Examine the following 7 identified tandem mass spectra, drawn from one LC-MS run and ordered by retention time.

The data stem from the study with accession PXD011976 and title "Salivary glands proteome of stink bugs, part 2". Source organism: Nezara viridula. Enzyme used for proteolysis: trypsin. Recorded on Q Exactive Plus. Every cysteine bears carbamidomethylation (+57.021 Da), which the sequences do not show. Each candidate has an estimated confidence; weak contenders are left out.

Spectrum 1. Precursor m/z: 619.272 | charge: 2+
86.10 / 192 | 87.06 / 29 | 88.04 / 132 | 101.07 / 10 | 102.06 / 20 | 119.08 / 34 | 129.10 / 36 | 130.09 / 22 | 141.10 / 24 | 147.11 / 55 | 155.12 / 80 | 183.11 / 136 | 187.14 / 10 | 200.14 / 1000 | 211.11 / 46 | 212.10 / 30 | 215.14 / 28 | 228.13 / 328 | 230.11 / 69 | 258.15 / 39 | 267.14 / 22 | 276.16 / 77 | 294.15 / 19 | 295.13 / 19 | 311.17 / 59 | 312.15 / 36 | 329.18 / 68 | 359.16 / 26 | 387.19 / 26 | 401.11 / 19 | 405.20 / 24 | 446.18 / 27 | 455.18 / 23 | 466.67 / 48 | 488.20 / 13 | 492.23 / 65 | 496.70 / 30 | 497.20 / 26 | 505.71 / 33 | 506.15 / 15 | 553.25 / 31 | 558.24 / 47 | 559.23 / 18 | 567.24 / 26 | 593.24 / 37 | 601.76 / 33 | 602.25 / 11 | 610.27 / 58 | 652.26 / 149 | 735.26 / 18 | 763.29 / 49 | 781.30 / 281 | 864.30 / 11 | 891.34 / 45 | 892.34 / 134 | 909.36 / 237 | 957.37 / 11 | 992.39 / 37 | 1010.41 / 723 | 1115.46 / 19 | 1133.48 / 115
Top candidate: NLTQECSEEK (very strong, 99%)
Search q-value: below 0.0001 | Order taken from the database: N1-L2
Peak labels: 86.10 imm L/I | 87.06 a1 | 101.07 imm Q | 102.06 imm E | 129.10 y1-H2O | 130.09 y1-NH3 | 147.11 y1 | 187.14 internal LT-CO | 200.14 a2 | 211.11 b2-NH3 | 212.10 internal TQ-H2O | 215.14 internal LT | 228.13 b2 | 230.11 internal TQ | 258.15 y2-H2O | 276.16 y2 | 311.17 b3-H2O | 312.15 b3-NH3 | 329.18 b3 | 359.16 internal TQE | 387.19 y3-H2O | 405.20 y3 | 446.18 y7-H2O²⁺ | 455.18 y7²⁺ | 492.23 y4 | 496.70 y8-H2O²⁺ | 497.20 y8-NH3²⁺ | 505.71 y8²⁺ | 553.25 y9-H2O²⁺ | 610.27 p-H2O²⁺ | 652.26 y5 | 763.29 y6-H2O | 781.30 y6 | 892.34 y7-NH3 | 909.36 y7 | 992.39 y8-H2O | 1010.41 y8

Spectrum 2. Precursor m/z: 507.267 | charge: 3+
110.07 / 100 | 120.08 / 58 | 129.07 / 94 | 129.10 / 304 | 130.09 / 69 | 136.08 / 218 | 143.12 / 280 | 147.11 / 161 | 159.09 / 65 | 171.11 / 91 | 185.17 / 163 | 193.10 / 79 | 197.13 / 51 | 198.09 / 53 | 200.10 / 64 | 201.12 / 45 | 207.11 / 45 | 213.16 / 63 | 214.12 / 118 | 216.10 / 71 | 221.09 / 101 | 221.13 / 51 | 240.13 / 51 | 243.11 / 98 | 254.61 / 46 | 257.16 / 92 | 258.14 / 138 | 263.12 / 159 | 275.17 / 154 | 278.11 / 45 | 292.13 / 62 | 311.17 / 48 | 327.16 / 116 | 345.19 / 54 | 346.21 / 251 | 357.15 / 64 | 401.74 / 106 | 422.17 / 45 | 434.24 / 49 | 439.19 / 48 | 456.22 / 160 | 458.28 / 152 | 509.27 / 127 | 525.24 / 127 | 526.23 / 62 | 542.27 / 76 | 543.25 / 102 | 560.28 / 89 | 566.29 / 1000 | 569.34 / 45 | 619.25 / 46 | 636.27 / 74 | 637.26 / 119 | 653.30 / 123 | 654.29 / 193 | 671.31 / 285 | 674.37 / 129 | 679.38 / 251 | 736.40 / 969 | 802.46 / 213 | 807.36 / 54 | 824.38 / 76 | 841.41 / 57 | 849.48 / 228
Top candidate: VNNQSQIGIGYAQK (very strong, 99%)
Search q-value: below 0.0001 | Order taken from the database: V1-N2, N3-Q4
Peak labels: 129.10 y1-H2O | 130.09 y1-NH3 | 136.08 imm Y | 143.12 internal IG-CO | 147.11 y1 | 171.11 internal IG | 193.10 internal GY-CO | 198.09 internal QS-H2O | 200.10 internal AQ | 214.12 b2 | 216.10 internal QS | 221.09 internal GY | 243.11 internal NQ | 257.16 y2-H2O | 258.14 y2-NH3 | 275.17 y2 | 292.13 internal GYA | 346.21 y3 | 357.15 internal NNQ | 439.19 b4-NH3 | 456.22 b4 | 509.27 y4 | 525.24 b5-H2O | 543.25 b5 | 566.29 y5 | 653.30 b6-H2O | 654.29 b6-NH3 | 671.31 b6 | 679.38 y6 | 736.40 y7 | 824.38 b8-NH3 | 841.41 b8 | 849.48 y8

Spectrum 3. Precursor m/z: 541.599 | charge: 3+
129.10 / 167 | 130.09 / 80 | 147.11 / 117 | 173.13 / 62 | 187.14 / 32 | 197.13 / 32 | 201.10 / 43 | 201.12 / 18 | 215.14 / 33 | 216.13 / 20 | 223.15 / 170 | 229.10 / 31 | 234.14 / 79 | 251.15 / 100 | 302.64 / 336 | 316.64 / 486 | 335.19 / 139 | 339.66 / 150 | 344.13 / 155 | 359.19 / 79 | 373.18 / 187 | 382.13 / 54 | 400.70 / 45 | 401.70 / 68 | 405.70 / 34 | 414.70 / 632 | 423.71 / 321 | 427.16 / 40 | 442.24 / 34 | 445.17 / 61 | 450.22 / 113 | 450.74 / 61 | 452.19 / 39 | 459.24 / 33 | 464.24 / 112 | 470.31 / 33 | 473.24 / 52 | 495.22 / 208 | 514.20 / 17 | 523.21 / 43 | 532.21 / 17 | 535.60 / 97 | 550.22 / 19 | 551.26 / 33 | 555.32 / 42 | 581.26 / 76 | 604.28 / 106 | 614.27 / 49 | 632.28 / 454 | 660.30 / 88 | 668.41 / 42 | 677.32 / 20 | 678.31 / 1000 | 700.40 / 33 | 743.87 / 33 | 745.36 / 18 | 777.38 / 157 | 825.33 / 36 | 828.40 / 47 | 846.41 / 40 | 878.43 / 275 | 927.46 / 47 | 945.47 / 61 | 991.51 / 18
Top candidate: HIEDHLTVPMDTSK (very strong, 99%)
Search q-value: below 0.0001 | Order taken from the database: H1-I2, E3-D4
Peak labels: 129.10 y1-H2O | 130.09 y1-NH3 | 147.11 y1 | 173.13 internal TV-CO | 187.14 internal LT-CO | 197.13 internal VP | 201.10 internal PM-CO | 201.12 internal TV | 215.14 internal LT | 216.13 y2-H2O | 223.15 a2 | 229.10 internal PM | 234.14 y2 | 251.15 b2 | 316.64 b5²⁺ | 335.19 y3 | 339.66 y6²⁺ | 344.13 internal PMD | 373.18 b6²⁺ | 382.13 internal EDH | 414.70 b7-H2O²⁺ | 423.71 b7²⁺ | 445.17 internal PMDT | 450.22 y4 | 464.24 b8-H2O²⁺ | 473.24 b8²⁺ | 495.22 b4 | 532.21 internal PMDTS | 535.60 p-H2O³⁺ | 581.26 y5 | 604.28 a5 | 614.27 b5-H2O | 632.28 b5 | 660.30 y6-H2O | 678.31 y6 | 745.36 b6 | 777.38 y7 | 828.40 b7-H2O | 846.41 b7 | 878.43 y8 | 927.46 b8-H2O | 945.47 b8 | 991.51 y9

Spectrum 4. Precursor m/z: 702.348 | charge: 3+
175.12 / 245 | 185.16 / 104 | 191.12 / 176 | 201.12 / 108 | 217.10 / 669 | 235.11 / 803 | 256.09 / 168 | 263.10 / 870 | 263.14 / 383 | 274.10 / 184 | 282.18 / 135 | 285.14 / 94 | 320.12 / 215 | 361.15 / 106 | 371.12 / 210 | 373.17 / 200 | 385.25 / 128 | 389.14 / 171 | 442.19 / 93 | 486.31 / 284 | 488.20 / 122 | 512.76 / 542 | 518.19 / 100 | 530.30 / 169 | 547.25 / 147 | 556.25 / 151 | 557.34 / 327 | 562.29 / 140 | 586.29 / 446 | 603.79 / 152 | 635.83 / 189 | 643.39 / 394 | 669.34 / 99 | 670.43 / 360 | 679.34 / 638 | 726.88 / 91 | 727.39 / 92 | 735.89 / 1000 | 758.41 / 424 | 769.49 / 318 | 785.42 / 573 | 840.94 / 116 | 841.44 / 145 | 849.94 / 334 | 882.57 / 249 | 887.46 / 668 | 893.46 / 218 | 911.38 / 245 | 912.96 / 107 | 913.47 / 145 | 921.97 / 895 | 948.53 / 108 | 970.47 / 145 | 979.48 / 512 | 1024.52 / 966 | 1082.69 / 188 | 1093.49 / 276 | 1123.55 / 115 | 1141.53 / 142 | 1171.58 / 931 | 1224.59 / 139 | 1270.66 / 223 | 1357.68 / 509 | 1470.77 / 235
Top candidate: FDGSEVLSVFHEDLNQLR (very strong, 99%)
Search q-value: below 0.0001 | Order taken from the database: N15-L17
Peak labels: 175.12 y1 | 201.12 internal LS | 235.11 a2 | 256.09 internal GSE-H2O | 263.10 b2 | 274.10 internal GSE | 285.14 internal FH | 320.12 b3 | 373.17 internal GSEV | 389.14 b4-H2O | 512.76 y8²⁺ | 518.19 b5-H2O | 530.30 y4 | 586.29 y9²⁺ | 635.83 y10²⁺ | 643.39 y5 | 679.34 y11²⁺ | 726.88 y12-H2O²⁺ | 735.89 y12²⁺ | 758.41 y6 | 785.42 y13²⁺ | 840.94 y14-H2O²⁺ | 841.44 y14-H2O²⁺+i | 849.94 y14²⁺ | 887.46 y7 | 893.46 y15²⁺ | 912.96 y16-H2O²⁺ | 913.47 y16-H2O²⁺+i | 921.97 y16²⁺ | 970.47 y17-H2O²⁺ | 979.48 y17²⁺ | 1024.52 y8 | 1171.58 y9 | 1270.66 y10 | 1357.68 y11 | 1470.77 y12

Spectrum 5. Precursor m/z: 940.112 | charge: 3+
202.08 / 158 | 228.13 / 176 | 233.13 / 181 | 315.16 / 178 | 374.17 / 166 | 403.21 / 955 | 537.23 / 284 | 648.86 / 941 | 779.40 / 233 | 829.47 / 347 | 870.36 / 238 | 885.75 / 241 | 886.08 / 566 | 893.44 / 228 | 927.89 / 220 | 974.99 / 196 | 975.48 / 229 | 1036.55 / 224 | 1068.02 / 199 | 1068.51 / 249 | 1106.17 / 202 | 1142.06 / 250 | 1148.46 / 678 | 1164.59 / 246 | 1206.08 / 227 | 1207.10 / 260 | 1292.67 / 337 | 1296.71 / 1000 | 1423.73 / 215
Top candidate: YPFEFDAYDLCTPELQNALKPMR (strong, 90%)
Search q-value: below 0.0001 | Order taken from the database: Y1-F3, D6-A7, C11-T12, P13-Q16, N17-K20, P21-R23
Peak labels: 233.13 a2 | 374.17 internal PFE | 403.21 y3 | 537.23 b4 | 648.86 y11²⁺ | 779.40 y13²⁺ | 829.47 y7 | 870.36 b7 | 893.44 y15²⁺ | 974.99 y16²⁺ | 1068.02 y18²⁺ | 1148.46 b9 | 1206.08 y20²⁺ | 1296.71 y11

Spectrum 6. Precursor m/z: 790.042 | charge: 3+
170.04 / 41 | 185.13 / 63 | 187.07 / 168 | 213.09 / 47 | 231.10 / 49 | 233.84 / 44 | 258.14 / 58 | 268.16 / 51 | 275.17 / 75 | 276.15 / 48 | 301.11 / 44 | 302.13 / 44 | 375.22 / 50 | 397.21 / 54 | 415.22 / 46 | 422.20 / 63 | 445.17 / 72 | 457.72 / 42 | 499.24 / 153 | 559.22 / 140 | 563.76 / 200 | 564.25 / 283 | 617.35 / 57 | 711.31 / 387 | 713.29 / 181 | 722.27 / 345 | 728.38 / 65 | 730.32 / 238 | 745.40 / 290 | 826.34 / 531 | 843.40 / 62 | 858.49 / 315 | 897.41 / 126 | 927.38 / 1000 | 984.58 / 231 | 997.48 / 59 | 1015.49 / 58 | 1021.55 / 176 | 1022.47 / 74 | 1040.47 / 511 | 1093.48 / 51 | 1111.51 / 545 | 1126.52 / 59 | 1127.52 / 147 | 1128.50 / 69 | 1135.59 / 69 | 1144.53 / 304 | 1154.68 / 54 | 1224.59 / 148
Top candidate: WNTDNVLATEIALTDFCEGAK (very strong, 99%)
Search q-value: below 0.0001 | Order taken from the database: W1-V6, A8-T9, C17-E18, G19-K21
Peak labels: 185.13 internal LA | 187.07 internal EG | 213.09 internal TE-H2O | 231.10 internal TE | 258.14 y3-NH3 | 275.17 y3 | 302.13 internal ATE | 415.22 internal LATE | 445.17 internal NTDN | 564.25 y5 | 711.31 y6 | 713.29 b6-NH3 | 730.32 b6 | 826.34 y7 | 843.40 b7 | 897.41 b8-NH3 | 927.38 y8 | 997.48 b9-H2O | 1015.49 b9 | 1022.47 y9-H2O | 1040.47 y9 | 1111.51 y10 | 1126.52 b10-H2O | 1127.52 b10-NH3 | 1144.53 b10 | 1224.59 y11

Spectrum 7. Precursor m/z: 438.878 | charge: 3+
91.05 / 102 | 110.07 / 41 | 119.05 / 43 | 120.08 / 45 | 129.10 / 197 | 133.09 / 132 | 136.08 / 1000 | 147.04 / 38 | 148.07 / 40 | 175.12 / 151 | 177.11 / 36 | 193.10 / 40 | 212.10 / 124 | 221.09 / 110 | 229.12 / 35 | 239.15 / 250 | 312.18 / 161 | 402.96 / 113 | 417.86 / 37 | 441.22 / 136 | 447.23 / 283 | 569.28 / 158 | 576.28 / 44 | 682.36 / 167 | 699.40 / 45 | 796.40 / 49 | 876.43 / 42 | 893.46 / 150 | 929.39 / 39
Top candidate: YGSNPNLQEHR (very strong, 99%)
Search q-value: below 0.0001 | Order taken from the database: S3-N4
Peak labels: 110.07 imm H | 136.08 imm Y | 175.12 y1 | 193.10 a2 | 212.10 internal NP | 221.09 b2 | 312.18 y2 | 441.22 y3 | 447.23 y7²⁺ | 569.28 y4 | 576.28 y10²⁺ | 682.36 y5 | 796.40 y6 | 876.43 y7-NH3 | 893.46 y7